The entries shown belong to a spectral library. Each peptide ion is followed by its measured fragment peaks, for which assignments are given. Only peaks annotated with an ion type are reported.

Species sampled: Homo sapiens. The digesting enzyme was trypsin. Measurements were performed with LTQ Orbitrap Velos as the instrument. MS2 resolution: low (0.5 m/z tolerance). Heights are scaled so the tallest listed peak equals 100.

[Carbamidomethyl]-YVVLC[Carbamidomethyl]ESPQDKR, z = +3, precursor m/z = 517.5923
193.1 8 a1
292.2 13 a2
303.3 6 y2
320.2 5 b2
365.8 3 y6++
419.4 3 b3
566.9 18 y9++
607.5 3 y10-H2O++
616.6 100 y10++
643.4 4 y5
666.1 11 y11++
730.5 3 y6
Match confidence: 85%